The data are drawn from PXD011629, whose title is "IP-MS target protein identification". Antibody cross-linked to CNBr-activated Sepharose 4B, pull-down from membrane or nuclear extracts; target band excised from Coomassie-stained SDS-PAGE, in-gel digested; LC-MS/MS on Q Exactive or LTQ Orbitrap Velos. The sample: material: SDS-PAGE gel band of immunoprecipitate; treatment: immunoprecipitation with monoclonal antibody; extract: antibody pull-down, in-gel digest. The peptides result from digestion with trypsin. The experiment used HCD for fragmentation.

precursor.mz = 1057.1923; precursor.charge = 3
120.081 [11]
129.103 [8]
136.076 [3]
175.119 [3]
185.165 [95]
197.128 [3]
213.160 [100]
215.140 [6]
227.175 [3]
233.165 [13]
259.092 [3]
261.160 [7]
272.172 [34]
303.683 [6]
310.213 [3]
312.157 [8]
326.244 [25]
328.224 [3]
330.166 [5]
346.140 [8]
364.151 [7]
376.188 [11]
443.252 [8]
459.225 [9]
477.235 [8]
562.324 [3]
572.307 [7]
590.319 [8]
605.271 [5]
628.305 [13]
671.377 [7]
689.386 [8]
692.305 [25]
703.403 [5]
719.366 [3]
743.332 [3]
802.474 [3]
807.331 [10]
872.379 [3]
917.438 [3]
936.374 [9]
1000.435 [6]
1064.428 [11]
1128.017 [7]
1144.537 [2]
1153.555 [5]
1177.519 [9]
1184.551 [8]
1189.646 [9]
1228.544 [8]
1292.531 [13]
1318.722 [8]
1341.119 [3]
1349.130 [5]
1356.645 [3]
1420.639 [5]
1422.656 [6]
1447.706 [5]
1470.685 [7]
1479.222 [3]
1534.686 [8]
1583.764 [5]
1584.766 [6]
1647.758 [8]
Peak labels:
175.12: y1
272.17: y2
605.27: y5
692.31: y6
807.33: y7
936.37: y8
1064.43: y9
1177.52: y10
1292.53: y11
1420.64: y12
1534.69: y13
1647.76: y14
917.44: y16++
1128.02: y19++
1184.55: y20++
1349.13: y23++
1422.66: y24++
1479.22: y25++
213.16: b2
326.24: b3
689.39: b6
802.47: b7
628.31: y6-CH4SO
743.33: y7-CH4SO
872.38: y8-CH4SO
1000.44: y9-CH4SO
1228.54: y11-CH4SO
1356.65: y12-CH4SO
1583.76: y14-CH4SO
1470.69: y25-NH3++
671.38: b6-H2O
185.17: a2
197.13: internal-TL-H2O
215.14: internal-TL
227.18: internal-LL
233.17: internal-LF-CO
259.09: internal-EE
261.16: internal-LF
310.21: internal-TLL-H2O
312.16: internal-DTL-H2O
328.22: internal-TLL
330.17: internal-DTL
346.14: internal-FDT-H2O
364.15: internal-FDT
376.19: internal-LFD
443.25: internal-DTLL
477.24: internal-LFDT
120.08: imm F
136.08: imm Y
1584.77: y14-CH4SO iso1
Peptide matches:
- IVLFDTLLEEYSVLNKDIQEDSGM(+15.99)EPR	99%
Modifications: oxidation on M24
Formula: C139H221N33O49S
Calculated monoisotopic mass: 3168.5537 Da
Error: +0.4 ppm
Matched intensity: 87%
Bond coverage: 19 of 26
Species: Homo sapiens
Neutral mass: 3168.555 Da
Order not shown by the fragments: I1-V2, D5-T6, E9-Y11, S12-V13, G23-E25